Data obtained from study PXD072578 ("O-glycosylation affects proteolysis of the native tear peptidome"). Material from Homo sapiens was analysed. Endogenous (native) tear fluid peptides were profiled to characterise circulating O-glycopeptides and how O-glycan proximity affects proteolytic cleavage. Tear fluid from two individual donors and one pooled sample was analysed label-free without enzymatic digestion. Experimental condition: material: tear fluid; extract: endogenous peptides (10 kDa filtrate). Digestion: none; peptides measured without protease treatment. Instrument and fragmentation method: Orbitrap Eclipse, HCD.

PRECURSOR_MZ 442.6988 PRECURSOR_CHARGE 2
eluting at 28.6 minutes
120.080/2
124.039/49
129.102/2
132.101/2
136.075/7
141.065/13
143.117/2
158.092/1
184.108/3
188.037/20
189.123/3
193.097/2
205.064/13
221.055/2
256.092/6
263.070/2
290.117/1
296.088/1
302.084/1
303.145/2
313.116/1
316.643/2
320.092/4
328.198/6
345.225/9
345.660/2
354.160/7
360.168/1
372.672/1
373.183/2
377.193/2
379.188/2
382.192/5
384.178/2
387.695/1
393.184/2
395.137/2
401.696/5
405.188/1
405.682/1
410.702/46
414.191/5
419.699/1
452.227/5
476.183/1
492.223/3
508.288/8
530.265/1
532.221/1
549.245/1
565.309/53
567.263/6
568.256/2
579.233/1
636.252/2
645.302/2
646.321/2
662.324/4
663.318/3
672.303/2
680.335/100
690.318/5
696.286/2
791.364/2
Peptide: GM(ox)DGYRGI (near certain)
Formula: C36H57N11O13S | Calculated monoisotopic mass: 883.3858 Da | Protein match: Lysozyme C (LYZ, P61626) | Position in protein: 34-41 | Neutral mass: 883.383 Da | Order not shown by the fragments: none
Marked peaks: 680.335: y6; 565.309: y5; 410.702: precursor-CH4SO^2+; 205.064: b2; 141.065: b2-CH4SO; 345.225: y3; 508.288: y4; 136.075: immonium Y; 256.092: b3-CH4SO; 328.198: y3-NH3; 382.192: y7-CH4SO^2+; 414.191: y7^2+; 662.324: y6-H2O; 320.092: b3; 663.318: y6-NH3; 189.123: y2; 492.223: DGYR internal; 377.193: GYR internal; 696.286: b6; 263.070: M(ox)D internal; 132.101: y1; 405.682: y7-NH3^2+; 313.116: b4-CH4SO; 405.188: y7-H2O^2+; 302.084: b3-H2O